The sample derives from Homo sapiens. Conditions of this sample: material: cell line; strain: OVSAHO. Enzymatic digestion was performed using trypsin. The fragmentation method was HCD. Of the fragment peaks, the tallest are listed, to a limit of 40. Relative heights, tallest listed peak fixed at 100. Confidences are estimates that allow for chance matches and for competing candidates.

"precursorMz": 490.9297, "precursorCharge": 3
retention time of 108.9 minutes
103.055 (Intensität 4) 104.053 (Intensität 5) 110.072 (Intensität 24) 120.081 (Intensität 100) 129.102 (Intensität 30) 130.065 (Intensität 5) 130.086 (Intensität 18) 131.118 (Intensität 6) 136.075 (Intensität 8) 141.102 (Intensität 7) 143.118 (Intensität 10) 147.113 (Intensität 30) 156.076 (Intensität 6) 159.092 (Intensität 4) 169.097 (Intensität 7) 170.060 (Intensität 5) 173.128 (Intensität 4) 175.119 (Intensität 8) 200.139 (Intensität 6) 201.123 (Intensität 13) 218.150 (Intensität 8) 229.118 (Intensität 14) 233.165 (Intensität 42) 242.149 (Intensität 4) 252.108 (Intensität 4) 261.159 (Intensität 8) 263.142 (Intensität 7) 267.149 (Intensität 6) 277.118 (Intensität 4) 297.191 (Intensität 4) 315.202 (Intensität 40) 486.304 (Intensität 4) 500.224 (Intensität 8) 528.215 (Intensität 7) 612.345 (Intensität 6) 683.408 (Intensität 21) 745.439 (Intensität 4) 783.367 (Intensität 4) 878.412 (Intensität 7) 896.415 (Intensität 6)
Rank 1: LFFENHPASIPAK
Confidence: 90%
Modified residues: none; Elemental formula: C70H103N17O18; Calculated monoisotopic mass: 1469.7667 Da; Share of listed intensity explained: 72%; Bond coverage: 5 of 12; From protein: Pleckstrin homology domain-containing family G member 2 (PLEKHG2, Q9H7P9); Organism: Homo sapiens; Order not shown by the fragments: L1-F2, F3-H6, P7-I10
Fragment ions: 110.072 [immonium H]; 120.081 [immonium F]; 129.102 [y1-H2O]; 130.086 [y1-NH3]; 141.102 [int PA-CO]; 147.113 [y1]; 169.097 [int PA]; 200.139 [y2-H2O]; 201.123 [y2-NH3]; 218.150 [y2]; 233.165 [a2]; 252.108 [int NH]; 261.159 [b2]; 277.118 [int FE]; 297.191 [y3-H2O]; 315.202 [y3]; 683.408 [y7]